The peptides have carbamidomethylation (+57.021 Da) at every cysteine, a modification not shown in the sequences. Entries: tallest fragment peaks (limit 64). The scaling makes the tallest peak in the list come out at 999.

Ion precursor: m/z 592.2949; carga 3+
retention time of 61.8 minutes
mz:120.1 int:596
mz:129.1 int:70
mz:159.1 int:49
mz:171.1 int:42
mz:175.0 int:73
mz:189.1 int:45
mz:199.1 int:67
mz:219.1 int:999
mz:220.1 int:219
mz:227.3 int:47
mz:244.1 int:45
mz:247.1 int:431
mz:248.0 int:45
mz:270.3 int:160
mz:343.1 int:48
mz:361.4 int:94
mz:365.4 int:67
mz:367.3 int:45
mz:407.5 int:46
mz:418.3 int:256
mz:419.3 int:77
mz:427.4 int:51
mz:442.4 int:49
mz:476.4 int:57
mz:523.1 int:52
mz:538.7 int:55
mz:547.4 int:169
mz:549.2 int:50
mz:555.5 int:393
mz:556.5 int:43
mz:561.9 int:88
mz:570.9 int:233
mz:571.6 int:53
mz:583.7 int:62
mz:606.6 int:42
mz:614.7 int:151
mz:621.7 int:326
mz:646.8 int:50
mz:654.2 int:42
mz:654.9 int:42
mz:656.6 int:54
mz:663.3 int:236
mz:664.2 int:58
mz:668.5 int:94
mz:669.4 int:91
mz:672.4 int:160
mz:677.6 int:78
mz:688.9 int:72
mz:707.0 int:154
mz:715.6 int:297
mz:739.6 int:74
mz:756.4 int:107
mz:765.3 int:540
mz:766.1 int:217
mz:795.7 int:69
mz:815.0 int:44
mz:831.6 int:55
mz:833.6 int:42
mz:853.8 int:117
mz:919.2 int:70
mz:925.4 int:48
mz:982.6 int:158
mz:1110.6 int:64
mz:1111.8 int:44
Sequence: FVVSTMQENALHGWR (confidence 99%)
PTMs: none | Formula: C79H119N23O22S | Error: +0.4 ppm | Bond coverage: 11 of 14 | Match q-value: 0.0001 | Observed mass: 1773.863 Da
Labelled peaks: imm F at 120.1 | imm W at 159.1 | a(2) at 219.1 | b(2) at 247.1 | y(2) at 361.4 | y(3) at 418.3 | y(3) isotope at 419.3 | y(7)++ at 427.4 | y(4) at 555.5 | y(4) isotope at 556.5 | y(10)++ at 621.7 | y(5) at 668.5 | y(12)++ at 715.6 | y(6) at 739.6 | y(13)++ at 765.3 | y(7) at 853.8 | y(8) at 982.6 | y(9) at 1110.6 | y(9) isotope at 1111.8

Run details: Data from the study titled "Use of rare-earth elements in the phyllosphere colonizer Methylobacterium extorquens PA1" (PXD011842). Derived from Methylorubrum extorquens PA1. The study examines how rare-earth elements such as La3+ regulate methanol dehydrogenases and other proteins in the phyllosphere bacterium Methylobacterium extorquens PA1. Proteomes of bacteria recovered from Arabidopsis thaliana leaves (in planta) were compared with those of bacteria grown on plates, and La3+-regulated proteins were identified in defined media. Sample conditions: strain: PA1; material: bacterial cells. The enzyme used for digestion was trypsin. Fragmentation by HCD; spectra measured on Orbitrap Fusion. Fragment masses are of low resolution, good to about 0.5 m/z.